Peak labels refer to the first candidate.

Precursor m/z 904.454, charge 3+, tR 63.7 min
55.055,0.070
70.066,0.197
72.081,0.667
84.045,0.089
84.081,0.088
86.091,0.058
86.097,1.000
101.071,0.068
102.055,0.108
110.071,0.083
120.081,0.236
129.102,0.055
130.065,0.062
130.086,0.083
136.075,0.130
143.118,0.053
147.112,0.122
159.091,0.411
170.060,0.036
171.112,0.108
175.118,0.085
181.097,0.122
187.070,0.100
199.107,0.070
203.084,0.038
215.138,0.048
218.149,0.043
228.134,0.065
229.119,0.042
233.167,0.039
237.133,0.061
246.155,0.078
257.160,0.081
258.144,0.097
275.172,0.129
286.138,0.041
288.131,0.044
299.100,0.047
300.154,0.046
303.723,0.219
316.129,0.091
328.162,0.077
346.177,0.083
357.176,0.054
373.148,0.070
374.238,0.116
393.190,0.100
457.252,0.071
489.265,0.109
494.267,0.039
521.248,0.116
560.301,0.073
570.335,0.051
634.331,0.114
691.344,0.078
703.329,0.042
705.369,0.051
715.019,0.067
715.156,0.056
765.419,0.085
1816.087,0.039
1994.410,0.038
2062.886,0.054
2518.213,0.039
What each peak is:
- 147.112: y1
- 275.172: y2
- 374.238: y3
- 489.265: y4
- 560.301: y5
- 691.344: y6
- 346.177: y6(2+)
- 765.419: b7
- 129.102: y1-18
- 130.086: y1-17
- 257.160: y2-18
- 258.144: y2-17
- 634.331: b6-18
- 143.118: internal GL-28
- 171.112: internal GL
- 187.070: internal GE
- 203.084: internal AM
- 228.134: internal NI
- 229.119: internal VE
- 286.138: internal EVG
- 288.131: internal EW-28
- 300.154: internal LGE
- 316.129: internal EW
- 357.176: internal GLGE
- 373.148: internal GEW
- 72.081: imm. V
- 84.045: imm. E-18
- 84.081: imm. K-17
- 86.097: imm. L/I
- 101.071: imm. Q
- 102.055: imm. E
- 110.071: imm. H
- 159.091: imm. W
Proposed peptides:
- LSLHSNIVEVGLGEWEGQAMADVQK with an M+1 precursor (0.90)
Modified residues: none
Formula: C118H188N32O39S
Bond coverage: 7 of 24
Stretches of unproven order: L1-I7, V8-A19

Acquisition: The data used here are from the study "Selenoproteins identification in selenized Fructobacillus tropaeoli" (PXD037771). Biological source: Fructobacillus tropaeoli. Protease: trypsin. These are HCD spectra acquired on Q Exactive HF.